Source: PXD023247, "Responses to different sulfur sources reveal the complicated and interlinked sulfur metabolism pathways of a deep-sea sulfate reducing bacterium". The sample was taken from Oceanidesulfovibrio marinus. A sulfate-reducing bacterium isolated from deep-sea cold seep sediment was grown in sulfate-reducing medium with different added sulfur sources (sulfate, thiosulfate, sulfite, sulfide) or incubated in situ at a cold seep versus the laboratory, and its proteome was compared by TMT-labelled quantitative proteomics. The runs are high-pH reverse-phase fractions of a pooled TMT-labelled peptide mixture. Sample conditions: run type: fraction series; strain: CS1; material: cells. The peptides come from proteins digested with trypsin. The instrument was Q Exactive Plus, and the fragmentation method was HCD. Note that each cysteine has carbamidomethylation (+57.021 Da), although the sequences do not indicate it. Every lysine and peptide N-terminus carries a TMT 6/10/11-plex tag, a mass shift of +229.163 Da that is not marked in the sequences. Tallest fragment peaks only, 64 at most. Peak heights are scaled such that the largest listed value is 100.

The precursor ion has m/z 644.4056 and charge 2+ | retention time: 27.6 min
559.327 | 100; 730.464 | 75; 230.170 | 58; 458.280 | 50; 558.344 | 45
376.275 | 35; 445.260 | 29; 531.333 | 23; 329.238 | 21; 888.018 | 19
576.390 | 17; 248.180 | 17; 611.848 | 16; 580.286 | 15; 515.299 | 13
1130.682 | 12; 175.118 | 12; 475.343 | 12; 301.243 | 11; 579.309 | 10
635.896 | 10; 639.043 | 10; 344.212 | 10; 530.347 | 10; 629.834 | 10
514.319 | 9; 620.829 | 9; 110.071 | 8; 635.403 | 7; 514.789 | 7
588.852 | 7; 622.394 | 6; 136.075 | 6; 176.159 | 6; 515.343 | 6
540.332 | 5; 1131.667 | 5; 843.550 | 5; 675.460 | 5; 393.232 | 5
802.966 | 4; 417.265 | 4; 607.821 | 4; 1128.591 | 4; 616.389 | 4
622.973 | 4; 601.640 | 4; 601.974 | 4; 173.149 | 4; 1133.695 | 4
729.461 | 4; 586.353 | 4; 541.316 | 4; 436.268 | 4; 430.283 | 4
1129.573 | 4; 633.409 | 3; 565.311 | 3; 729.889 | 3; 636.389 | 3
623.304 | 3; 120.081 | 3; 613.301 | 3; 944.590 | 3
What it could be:
1. NTIPGTVK: near certain
Mods: only the fixed ones; Molecular formula: C52[13C]8H104N12[15N]2O16; Error: +0.2 ppm; Matched intensity: 41%; Organism: Oceanidesulfovibrio marinus; Order taken from the database: none
Explained peaks: y5 at 730.464 | cleaved tag at 230.170 | b3 at 558.344 | y1 at 376.275 | b2 at 445.260 | y3 at 576.390 | y2 at 475.343 | precursor-NH3^2 at 635.896 | b1 at 344.212 | a3 at 530.347 | precursor-H2O^2 at 635.403 | b3-H2O at 540.332 | y6 at 843.550 | a2 at 417.265 | y4-NH3 at 616.389 | b3-NH3 at 541.316 | y4 at 633.409 | y7 at 944.590